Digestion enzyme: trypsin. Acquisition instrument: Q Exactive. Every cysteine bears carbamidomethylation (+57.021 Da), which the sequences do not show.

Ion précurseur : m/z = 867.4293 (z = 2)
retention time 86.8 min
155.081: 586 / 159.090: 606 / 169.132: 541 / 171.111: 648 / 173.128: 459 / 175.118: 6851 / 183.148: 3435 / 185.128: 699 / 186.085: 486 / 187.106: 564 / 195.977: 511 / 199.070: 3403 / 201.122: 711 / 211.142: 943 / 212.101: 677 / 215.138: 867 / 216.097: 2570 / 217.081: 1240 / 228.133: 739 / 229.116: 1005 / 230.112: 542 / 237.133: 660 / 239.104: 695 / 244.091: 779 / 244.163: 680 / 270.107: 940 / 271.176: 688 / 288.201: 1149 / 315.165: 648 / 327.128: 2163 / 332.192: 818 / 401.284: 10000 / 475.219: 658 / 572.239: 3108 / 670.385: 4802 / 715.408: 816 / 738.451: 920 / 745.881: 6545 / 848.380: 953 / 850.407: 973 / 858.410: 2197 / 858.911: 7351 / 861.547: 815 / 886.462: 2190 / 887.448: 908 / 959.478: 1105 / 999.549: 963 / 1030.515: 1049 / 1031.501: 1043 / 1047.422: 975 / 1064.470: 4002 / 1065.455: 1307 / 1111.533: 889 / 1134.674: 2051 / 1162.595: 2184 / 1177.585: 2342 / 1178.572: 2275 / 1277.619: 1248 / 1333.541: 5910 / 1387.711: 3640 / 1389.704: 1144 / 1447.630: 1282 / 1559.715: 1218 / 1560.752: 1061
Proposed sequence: NEGRDYLSQ[Deamidated]GPDILR [0.98]
Precursor error: +3.5 ppm
Share of listed intensity explained: 64%
Bond coverage: 9 of 14
Neutral mass: 1732.844 Da
Labelled peaks: {"175.12": "y1 +R", "288.20": "y2 +L", "401.28": "y3 +I", "670.39": "y6 +GPD", "886.46": "y8 +SQ[Deamidated]", "999.55": "y9 +L", "1162.60": "y10 +Y", "1277.62": "y11 +D", "745.88": "y13²⁺ +GR", "244.09": "b2 +NE", "572.24": "b5 +GRD", "848.38": "b7 +YL", "1064.47": "b9 +SQ[Deamidated]", "1333.54": "b12 +GPD", "1559.72": "b14 +IL", "271.18": "y2-NH3", "1047.42": "b9-NH3", "216.10": "a2", "858.41": "parent-H2O²⁺", "858.91": "parent-NH3²⁺", "155.08": "internal-GP", "173.13": "internal-LS-CO", "199.07": "internal-SQ[Deamidated]-H2O", "201.12": "internal-LS", "217.08": "internal-SQ[Deamidated]", "229.12": "internal-DI", "270.11": "internal-GPD"}